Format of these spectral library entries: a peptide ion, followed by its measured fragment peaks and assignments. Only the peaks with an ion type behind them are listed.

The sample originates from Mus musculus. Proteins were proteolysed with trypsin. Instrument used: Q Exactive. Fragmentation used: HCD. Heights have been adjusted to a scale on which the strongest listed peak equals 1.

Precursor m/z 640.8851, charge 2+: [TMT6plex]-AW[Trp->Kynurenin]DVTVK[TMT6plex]
230.170  1.00 (tag ion)
273.212  0.18 (a1)
301.207  0.14 (b1)
376.276  0.70 (y1)
475.345  0.15 (y2)
491.278  0.11 (b2)
576.392  0.16 (y3)
606.308  0.59 (b3)
631.877  0.02 (precursor-H2O^2+)
675.461  0.24 (y4)
705.377  0.12 (b4)
788.410  0.05 (b5-H2O)
790.490  0.04 (y5)
806.424  0.09 (b5)
877.498  0.04 (a6)
887.484  0.02 (b6-H2O)
905.490  0.04 (b6)
963.538  0.02 (y6-NH3)
980.562  0.05 (y6)
Match confidence: 90%